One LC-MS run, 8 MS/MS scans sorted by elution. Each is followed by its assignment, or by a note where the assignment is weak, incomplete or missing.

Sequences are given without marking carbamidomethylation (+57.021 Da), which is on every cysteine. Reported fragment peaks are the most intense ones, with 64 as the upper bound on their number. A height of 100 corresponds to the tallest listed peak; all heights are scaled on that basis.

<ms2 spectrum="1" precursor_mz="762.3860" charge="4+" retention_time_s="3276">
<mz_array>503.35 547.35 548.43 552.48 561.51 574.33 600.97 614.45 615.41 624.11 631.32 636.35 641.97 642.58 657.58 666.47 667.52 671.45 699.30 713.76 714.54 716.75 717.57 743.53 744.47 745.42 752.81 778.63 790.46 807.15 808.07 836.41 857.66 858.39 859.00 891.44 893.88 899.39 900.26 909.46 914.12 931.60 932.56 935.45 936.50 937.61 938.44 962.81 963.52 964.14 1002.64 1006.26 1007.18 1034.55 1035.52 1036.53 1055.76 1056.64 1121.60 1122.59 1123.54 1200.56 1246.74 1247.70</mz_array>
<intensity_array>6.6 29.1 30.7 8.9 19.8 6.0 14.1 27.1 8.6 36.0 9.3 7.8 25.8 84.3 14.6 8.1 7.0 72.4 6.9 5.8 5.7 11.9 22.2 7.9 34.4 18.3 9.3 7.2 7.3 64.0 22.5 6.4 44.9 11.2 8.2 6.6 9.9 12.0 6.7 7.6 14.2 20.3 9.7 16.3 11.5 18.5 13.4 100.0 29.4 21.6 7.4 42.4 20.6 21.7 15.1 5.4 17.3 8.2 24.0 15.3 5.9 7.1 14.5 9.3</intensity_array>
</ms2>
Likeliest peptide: AYDPNKFVVSPITGELIPISEMAEHMR as its M+2 isotope 0.99
Marked peaks: y17++ (962.81), y18+++ or b6-H2O+ (671.45), y14++ (807.15), y15++ (857.66), y18++ (1006.26), b10+ (1121.60), b9+ (1034.55), b10++ (561.51), y25+++ (937.61), y19++ (1055.76), b8+ (935.45), b10+ 13C (1122.59), b9+ 13C (1035.52), y11++ or b12-H2O++ (657.58), y10++ or b11-H2O++ (600.97), y24+++ (899.39), b13++ (716.75), b8+ 13C (936.50), y9++ or b10-H2O++ (552.48), b12++ (666.47), y13++ (778.63), b7+ (836.41)

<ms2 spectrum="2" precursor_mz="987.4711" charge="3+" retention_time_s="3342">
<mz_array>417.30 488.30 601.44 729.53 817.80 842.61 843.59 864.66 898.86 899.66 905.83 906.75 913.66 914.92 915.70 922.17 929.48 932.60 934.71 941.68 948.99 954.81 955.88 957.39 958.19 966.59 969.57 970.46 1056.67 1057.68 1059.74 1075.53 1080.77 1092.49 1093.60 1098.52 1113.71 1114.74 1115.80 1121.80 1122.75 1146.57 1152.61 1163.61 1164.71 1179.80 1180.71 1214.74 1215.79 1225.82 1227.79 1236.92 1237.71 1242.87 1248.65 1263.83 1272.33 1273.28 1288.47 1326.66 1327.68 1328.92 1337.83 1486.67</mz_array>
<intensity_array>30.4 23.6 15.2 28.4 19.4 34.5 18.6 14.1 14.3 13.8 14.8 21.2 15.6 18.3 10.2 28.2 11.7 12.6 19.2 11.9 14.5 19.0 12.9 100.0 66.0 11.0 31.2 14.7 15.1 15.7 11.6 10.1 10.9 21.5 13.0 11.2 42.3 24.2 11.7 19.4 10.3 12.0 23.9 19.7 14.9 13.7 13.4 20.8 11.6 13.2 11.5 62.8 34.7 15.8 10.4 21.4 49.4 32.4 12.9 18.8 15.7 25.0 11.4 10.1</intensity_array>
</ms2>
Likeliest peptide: SVVVDANDEYAYCGTTTGDVLQIALER as its M+1 isotope 0.99
Marked peaks: b23++ (1236.92), b24++ (1272.33), y10+ (1113.71), y7+ (842.61), y3+ (417.30), y6+ (729.53), b25++ or y24-H2O++ (1328.92), y10+ 13C (1114.74), y4+ (488.30), b10+ (1092.49), y11+ (1214.74), b11+ (1163.61), y15++ (817.80), y17++ (934.71), b12+ (1326.66), y7+ 13C (843.59), b17-H2O++ (914.92), b12+ 13C (1327.68), y5+ (601.44), y9+ (1056.67), b11+ 13C (1164.71), b16-H2O++ (864.66), b10+ 13C (1093.60), y23++ (1288.47), b11-NH3+ (1146.57), y8+ (941.68), b9+ (929.48), b20++ (1059.74), y11+ 13C (1215.79), b23-H2O++ (1227.79), y24++ (1337.83), y19++ (1080.77), b10-NH3+ (1075.53), b13+ (1486.67)

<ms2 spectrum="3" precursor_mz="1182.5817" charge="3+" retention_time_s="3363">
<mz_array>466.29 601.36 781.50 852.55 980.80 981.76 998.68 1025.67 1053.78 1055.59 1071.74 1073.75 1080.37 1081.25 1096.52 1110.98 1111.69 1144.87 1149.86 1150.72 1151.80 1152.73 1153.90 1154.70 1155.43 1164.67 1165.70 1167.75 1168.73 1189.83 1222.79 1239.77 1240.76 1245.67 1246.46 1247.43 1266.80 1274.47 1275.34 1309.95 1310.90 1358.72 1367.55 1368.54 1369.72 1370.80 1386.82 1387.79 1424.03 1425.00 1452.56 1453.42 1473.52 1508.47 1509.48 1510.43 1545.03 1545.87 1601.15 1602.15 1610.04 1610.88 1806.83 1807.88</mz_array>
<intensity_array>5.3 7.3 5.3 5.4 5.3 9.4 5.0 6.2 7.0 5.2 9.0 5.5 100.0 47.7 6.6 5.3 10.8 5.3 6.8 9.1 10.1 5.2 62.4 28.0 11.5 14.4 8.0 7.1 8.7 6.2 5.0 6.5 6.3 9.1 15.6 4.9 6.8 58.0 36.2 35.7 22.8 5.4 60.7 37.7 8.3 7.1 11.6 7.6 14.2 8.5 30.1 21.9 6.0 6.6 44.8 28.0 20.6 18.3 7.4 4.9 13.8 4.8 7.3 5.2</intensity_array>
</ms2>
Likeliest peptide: TLIEANGLDAGIAFPTGCSLN(deam)YVAAHWTPNAGDK 0.80; alternatively TLIEANGLDAGIAFPTGCSLNYVAAHWTPNAGDK as its M+1 isotope 0.05
The extra dalton could be deamidation or an isotope peak.
Marked peaks, taking the likeliest candidate: y20++ (1080.37), y21++ (1153.90), y26++ (1367.55), y24++ (1274.47), y29++ (1509.48), y25++ (1309.95), y28++ (1452.56), y30++ or y14+ (1545.03), y23++ (1246.46), y27++ (1424.03), y31++ (1610.04), b14+ (1386.82), y32+++ (1111.69), y18++ (981.76), b12-H2O+ or y11-NH3+ (1150.72), y20-H2O++ (1071.74), b12+ (1168.73), b14+ 13C (1387.79), y6+ (601.36), y11+ (1167.75), y12+ (1266.80), y10+ (1096.52), b13+ (1239.77), b13+ 13C (1240.76), y9+ (1025.67), b28++ (1473.52), y31+++ (1073.75), b11+ (1055.59), b10+ (998.68)

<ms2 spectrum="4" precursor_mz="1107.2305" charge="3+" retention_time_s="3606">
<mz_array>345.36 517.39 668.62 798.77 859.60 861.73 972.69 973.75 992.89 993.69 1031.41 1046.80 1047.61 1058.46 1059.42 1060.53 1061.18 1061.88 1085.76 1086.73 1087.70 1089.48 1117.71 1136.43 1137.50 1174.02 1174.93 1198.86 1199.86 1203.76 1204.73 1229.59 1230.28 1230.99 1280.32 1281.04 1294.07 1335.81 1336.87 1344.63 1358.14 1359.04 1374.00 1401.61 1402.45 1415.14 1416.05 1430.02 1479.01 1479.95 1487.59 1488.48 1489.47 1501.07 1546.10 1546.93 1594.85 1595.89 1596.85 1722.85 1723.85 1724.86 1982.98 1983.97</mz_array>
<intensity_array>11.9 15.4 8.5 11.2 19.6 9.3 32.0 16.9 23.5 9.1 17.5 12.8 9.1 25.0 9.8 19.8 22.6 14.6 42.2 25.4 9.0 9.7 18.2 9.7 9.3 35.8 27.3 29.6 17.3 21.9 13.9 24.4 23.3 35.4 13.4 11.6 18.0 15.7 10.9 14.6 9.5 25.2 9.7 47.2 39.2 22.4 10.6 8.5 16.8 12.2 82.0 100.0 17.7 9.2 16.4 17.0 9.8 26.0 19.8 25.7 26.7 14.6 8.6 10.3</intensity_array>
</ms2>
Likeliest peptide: NLDFLEEWRPFFQ(deam)PYHLIIVQDGDPTK as its M+1 isotope 0.85; alternatively other 0.15
Marked peaks: b24++ (1487.59), b22++ (1401.61), y10+ (1085.76), b18++ (1174.02), b19++ (1230.99), y9+ (972.69), y11+ (1198.86), y14+ (1595.89), y10+ 13C (1086.73), y22++ (1359.04), b26+++ or y18++ (1058.46), b16++ (1061.18), b9+ (1203.76), y14+ 13C (1596.85), y8+ (859.60), b17++ (1117.71), y25+++ (1031.41), y11+ 13C (1199.86), y9+ 13C (973.75), b24-H2O++ (1479.01), y12+ (1335.81), y5+ (517.39), b21++ (1344.63), b9+ 13C (1204.73), b20++ (1280.32), y3+ (345.36), y14++ (798.77), y12+ 13C (1336.87), b12+ (1594.85), y12++ (668.62)

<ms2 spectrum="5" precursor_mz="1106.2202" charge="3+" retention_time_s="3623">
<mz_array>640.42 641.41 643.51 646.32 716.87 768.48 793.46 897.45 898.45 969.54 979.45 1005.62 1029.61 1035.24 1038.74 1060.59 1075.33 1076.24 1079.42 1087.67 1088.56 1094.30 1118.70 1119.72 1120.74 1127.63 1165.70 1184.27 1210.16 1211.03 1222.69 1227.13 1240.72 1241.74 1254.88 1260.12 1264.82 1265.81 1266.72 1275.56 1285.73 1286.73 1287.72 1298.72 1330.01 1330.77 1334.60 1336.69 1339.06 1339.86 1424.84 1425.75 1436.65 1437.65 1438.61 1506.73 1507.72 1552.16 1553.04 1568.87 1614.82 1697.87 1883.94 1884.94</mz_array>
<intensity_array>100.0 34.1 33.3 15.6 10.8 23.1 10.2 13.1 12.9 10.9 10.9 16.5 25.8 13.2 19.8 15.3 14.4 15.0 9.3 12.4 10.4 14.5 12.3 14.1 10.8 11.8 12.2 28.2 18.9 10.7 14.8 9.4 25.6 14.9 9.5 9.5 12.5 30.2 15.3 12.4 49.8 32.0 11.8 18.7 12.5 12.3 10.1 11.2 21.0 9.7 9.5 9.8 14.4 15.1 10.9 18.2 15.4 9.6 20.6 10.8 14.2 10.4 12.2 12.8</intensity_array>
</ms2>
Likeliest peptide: IVPASPAMMAGTLGSALEADFPQYEQPPLGTR as its M+1 isotope 0.90
Marked peaks: y6+ (640.42), y11+ (1285.73), y6+ 13C (641.41), y11++ (643.51), y11+ 13C (1286.73), b25-H2O++ (1265.81), b13+ (1240.72), y7+ (768.48), y19++ (1038.74), y9+ (1060.59), b13+ 13C (1241.74), b13-H2O+ (1222.69), b23-H2O++ (1119.72), y8+ (897.45), b20+ 13C (1884.94), b20+ (1883.94), b12+ (1127.63), b10+ (969.54), y12++ (716.87), b17+ (1568.87), b18+ (1697.87), y30++ (1552.16), y27++ (1424.84)

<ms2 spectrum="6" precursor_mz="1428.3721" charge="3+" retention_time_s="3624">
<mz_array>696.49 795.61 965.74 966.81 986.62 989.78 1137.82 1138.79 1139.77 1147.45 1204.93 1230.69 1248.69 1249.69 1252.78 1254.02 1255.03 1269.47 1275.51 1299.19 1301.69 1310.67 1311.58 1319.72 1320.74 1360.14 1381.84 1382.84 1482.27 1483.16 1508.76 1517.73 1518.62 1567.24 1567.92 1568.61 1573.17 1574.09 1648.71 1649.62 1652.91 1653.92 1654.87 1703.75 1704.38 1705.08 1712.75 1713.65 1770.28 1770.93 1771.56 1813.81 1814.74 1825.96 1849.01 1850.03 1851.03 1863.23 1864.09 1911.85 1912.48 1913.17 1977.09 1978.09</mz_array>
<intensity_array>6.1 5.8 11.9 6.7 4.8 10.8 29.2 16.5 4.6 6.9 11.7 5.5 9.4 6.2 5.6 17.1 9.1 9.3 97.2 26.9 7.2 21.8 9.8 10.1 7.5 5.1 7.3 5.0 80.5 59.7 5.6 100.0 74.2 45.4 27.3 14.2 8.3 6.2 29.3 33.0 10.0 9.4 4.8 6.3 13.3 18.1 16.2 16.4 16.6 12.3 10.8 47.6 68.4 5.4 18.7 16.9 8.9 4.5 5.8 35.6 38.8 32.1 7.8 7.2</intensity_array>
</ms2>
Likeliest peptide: GSEDAPVSDQYVAPFVIVDEADKPVGTIEDGDAVVLFN(deam)FR as its M+1 isotope 0.90
Marked peaks: y28++ (1517.73), y27++ (1482.27), y33++ (1813.81), y29++ (1567.24), y35++ (1911.85), y24++ (1310.67), y11+ or y23++ (1254.02), y22++ (1204.93), y18++ (989.78), b13+ (1319.72), b12+ (1248.69), b30++ (1573.17), b13+ 13C (1320.74), y21++ (1147.45), b12+ 13C (1249.69), b12-H2O+ (1230.69), b10+ (986.62)

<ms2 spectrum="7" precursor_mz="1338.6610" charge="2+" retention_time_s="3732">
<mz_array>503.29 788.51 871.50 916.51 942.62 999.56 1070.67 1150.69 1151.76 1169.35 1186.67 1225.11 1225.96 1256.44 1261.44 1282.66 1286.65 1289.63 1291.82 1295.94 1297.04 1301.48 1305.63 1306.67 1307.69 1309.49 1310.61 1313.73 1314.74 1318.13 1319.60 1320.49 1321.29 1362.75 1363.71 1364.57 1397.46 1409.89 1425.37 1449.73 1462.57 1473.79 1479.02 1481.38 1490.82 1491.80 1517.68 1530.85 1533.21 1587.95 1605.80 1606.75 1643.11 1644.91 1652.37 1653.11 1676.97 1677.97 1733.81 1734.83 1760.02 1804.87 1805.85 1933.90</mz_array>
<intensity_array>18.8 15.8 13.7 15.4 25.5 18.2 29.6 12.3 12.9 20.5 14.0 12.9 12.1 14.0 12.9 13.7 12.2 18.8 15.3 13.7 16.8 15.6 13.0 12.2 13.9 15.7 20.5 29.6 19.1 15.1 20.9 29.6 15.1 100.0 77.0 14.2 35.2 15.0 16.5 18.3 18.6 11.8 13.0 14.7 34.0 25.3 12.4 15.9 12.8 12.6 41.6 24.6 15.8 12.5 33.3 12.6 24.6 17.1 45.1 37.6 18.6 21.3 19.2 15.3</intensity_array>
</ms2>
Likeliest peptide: DMVLAVIEAGADQPDSFQWVSQLR as its M+1 isotope 0.90
Marked peaks: y11+ (1362.75), y11+ 13C (1363.71), y15+ (1733.81), y13+ (1605.80), y15+ 13C (1734.83), y12+ (1490.82), b11+ (1070.67), b13+ (1313.73), b9+ (942.62), y12+ 13C (1491.80), y13+ 13C (1606.75), y14+ (1676.97), y16+ (1804.87), y16+ 13C (1805.85), b13+ 13C (1314.74), y4+ (503.29), b17+ (1760.02), b10+ (999.56), y14+ 13C (1677.97), y6+ (788.51), y7+ (916.51), y17+ (1933.90), b8+ (871.50), y9+ (1150.69), y12-NH3+ (1473.79)

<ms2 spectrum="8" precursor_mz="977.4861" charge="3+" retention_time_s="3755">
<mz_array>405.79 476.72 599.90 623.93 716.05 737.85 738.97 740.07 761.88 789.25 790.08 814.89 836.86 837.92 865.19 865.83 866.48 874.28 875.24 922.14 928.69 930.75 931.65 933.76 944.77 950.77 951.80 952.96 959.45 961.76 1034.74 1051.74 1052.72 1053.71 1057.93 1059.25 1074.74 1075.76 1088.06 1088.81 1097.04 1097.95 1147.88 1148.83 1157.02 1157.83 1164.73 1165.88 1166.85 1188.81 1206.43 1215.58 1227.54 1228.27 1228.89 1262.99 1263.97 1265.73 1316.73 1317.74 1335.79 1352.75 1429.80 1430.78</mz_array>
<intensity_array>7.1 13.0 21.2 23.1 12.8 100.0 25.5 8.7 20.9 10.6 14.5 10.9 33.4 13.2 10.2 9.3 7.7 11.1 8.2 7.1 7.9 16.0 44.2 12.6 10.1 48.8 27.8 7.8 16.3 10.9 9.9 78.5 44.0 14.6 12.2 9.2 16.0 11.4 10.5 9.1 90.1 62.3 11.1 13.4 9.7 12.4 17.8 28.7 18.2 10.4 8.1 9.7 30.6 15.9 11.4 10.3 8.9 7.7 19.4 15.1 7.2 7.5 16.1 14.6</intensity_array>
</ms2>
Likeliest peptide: IEDAAVNTFIN(deam)GAIFSTLTNVNFADDR as its M+1 isotope 0.55; alternatively IEDAAVNTFINGAIFSTLTNVNFADDR as its M+2 isotope 0.25; alternatively IEDAAVN(deam)TFINGAIFSTLTNVNFADDR as its M+1 isotope 0.10
The extra dalton could be deamidation or an isotope peak.
Marked peaks, taking the likeliest candidate: b21++ (1097.04), y9+ (1051.74), y8+ (950.77), y9+ 13C (1052.72), y7+ (836.86), b23++ (1227.54), y8+ 13C (951.80), y10+ (1164.73), b10+ (1074.74), y7+ 13C (837.92), b14++ (716.05), b10+ 13C (1075.76), b9+ (961.76), y9-NH3+ (1034.74), y17++ (928.69), y11+ (1265.73), y12+ (1352.75)

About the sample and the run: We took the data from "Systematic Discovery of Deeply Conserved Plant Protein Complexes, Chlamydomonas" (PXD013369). Source species: Chlamydomonas reinhardtii. Sample conditions: run type: fraction series; material: whole cells; fraction: 50. The digesting enzyme was trypsin. Fragmentation | CID. Fragment m/z values are accurate only to about 0.5.